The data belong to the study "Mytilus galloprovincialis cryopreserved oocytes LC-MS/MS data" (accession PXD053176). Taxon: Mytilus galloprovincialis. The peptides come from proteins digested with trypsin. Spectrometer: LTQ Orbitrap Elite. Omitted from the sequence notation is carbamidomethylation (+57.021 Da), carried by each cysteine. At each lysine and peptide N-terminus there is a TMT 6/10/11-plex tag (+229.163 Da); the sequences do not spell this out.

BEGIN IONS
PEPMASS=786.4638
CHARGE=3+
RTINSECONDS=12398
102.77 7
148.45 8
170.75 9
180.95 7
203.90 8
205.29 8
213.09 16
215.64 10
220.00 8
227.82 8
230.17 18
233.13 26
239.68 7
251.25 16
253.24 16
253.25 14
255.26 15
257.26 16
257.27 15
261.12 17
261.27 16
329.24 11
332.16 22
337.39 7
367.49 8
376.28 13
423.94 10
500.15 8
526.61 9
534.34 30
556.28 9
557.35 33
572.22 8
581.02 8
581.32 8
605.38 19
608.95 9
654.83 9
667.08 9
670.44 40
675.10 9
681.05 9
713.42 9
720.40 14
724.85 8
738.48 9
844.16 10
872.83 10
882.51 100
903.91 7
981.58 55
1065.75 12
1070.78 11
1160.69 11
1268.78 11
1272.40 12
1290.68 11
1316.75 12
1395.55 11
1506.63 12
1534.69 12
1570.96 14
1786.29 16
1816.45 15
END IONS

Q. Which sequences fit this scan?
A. {"VLDLPDVPYALLVDAGTK": 0.99}

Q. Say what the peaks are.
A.
230.17: whole tag
329.24: b1
332.16: int PYA
376.28: y1
534.34: y3
557.35: b3
605.38: y4
670.44: b4
720.40: y5
882.51: b6
981.58: b7

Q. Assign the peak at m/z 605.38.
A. The ion y4 accounts for m/z 605.38: the last 4 residues (AGTK), charge 1+.

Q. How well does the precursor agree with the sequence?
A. Calculated m/z 786.4626 implies an error of +1.5 ppm.

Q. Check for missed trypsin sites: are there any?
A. Zero missed sites.

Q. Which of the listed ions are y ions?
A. y1, y3, y4 and y5.